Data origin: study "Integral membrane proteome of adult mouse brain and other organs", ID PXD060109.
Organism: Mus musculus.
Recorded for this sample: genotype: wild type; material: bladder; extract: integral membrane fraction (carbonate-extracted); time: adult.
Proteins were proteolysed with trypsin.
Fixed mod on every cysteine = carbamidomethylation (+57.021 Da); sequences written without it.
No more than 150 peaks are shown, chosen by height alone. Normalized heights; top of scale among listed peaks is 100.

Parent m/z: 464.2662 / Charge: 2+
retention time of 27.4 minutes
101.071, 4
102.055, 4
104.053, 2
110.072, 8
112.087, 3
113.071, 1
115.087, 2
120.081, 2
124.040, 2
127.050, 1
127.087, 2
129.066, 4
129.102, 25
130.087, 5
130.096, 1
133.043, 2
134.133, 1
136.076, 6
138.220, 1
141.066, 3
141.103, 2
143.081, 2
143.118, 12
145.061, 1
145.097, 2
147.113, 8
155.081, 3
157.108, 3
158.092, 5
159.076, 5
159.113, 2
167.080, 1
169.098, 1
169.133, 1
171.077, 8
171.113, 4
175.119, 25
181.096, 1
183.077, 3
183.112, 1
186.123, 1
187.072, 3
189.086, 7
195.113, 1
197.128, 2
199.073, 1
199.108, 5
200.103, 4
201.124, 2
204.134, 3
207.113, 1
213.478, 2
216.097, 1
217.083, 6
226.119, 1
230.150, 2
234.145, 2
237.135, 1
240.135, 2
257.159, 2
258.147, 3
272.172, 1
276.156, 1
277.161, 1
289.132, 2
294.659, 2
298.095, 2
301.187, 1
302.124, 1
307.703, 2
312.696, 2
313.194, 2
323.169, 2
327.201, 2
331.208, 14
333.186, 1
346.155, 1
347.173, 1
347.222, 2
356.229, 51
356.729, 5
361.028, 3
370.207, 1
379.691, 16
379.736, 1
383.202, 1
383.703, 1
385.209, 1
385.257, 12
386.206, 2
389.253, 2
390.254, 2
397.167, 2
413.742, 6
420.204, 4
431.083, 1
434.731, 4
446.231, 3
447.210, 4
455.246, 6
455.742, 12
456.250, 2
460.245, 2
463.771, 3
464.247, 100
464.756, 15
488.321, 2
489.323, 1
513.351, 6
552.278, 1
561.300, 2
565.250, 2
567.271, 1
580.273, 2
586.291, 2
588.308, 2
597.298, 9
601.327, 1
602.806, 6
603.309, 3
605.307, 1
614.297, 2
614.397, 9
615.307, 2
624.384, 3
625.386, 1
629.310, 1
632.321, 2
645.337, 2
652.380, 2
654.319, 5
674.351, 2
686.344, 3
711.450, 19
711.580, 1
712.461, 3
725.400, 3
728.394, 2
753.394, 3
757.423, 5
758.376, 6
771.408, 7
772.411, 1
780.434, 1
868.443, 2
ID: TDPTKPIR
Estimated confidence: almost certain
Other contenders: none
Modified residues: none | Elemental formula: C40H70N12O13 | Theoretical neutral mass: 926.5185 Da | Explained intensity: 25% | Backbone bonds with an ion: 6 of 7 | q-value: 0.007 | Order not fixed by the main ion series: P6-I7
Peaks accounted for:
y1	175.119
y3	385.257
y4	513.351
y5	614.397
y5^2+	307.703
y6	711.450
y6^2+	356.229
y7^2+	413.742
b2	217.083
y1-18	157.108
y1-17	158.092
y6-18^2+	347.222
b2-18	199.073
a2	189.086
int PTK	327.201
immonium R-17	112.087
y6^2+ iso1	356.729